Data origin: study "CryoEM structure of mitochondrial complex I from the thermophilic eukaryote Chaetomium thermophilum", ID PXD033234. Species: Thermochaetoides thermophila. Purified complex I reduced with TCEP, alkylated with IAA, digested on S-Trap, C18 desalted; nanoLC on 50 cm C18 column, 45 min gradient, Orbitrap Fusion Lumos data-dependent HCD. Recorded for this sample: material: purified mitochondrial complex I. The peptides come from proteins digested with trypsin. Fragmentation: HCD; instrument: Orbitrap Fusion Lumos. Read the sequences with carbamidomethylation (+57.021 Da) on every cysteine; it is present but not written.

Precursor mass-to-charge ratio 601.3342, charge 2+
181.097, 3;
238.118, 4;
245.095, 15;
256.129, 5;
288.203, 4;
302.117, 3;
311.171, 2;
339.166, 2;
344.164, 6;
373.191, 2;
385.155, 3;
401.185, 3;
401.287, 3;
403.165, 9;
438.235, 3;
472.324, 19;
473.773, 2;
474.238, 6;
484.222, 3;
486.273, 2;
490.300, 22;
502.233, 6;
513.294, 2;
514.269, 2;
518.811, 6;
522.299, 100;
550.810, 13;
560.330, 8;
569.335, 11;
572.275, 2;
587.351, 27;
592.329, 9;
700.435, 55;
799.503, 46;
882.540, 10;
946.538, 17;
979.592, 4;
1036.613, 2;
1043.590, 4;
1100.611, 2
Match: TGPM[Oxidation]VLDALLR, 0.99
Mods: oxidation on M4
Formula: C52H92N14O16S
Monoisotopic mass: 1200.6536 Da
Mass error: +0.2 ppm
Bond coverage: 9 of 10
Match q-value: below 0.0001
From protein: Succinate dehydrogenase [ubiquinone] iron-sulfur subunit, mitochondrial (CTHT_0054850, G0SBU7)
Protein positions: 84-94
Taxon: Chaetomium thermophilum
Precursor neutral mass: 1200.654 Da
Identified fragments: 238.118 [b3-H2O] | 245.095 [internal PM[Oxidation]] | 256.129 [b3] | 288.203 [y2] | 302.117 [internal GPM[Oxidation]] | 339.166 [b4-CH4SO] | 344.164 [internal PM[Oxidation]V] | 385.155 [b4-H2O] | 401.185 [internal GPM[Oxidation]V] | 401.287 [y3] | 403.165 [b4] | 438.235 [b5-CH4SO] | 472.324 [y4] | 473.773 [y8^2] | 474.238 [a5] | 484.222 [b5-H2O] | 490.300 [y9-CH4SO^2] | 502.233 [b5] | 513.294 [y9-H2O^2] | 518.811 [y10-CH4SO^2] | 522.299 [y9^2] | 550.810 [y10^2] | 569.335 [y5-H2O] | 572.275 [internal PM[Oxidation]VLD] | 587.351 [y5] | 592.329 [parent-H2O^2] | 700.435 [y6] | 799.503 [y7] | 882.540 [y8-CH4SO] | 946.538 [y8] | 979.592 [y9-CH4SO] | 1036.613 [y10-CH4SO] | 1043.590 [y9] | 1100.611 [y10]